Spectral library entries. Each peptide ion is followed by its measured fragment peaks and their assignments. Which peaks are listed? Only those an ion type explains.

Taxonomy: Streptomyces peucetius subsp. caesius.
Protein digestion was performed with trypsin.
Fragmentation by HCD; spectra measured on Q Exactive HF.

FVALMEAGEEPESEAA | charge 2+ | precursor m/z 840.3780
mz:120.081 ab:88 (imm F)
mz:161.093 ab:53 (y2)
mz:219.149 ab:50 (a2)
mz:247.144 ab:68 (b2)
mz:258.110 ab:19 (int(EAG))
mz:288.119 ab:34 (int(SEA))
mz:296.125 ab:81 (int(PES-H2O))
mz:314.134 ab:39 (int(PES))
mz:318.181 ab:100 (b3)
mz:403.271 ab:18 (a4)
mz:431.265 ab:26 (b4)
mz:443.176 ab:44 (int(EPES))
mz:514.216 ab:24 (int(PESEA))
mz:562.303 ab:22 (b5)
mz:603.262 ab:68 (y6)
mz:691.350 ab:30 (b6)
mz:762.378 ab:21 (b7)
mz:819.412 ab:20 (b8)
mz:948.451 ab:22 (b9)
mz:1077.493 ab:23 (b10)
Posterior probability: 0.99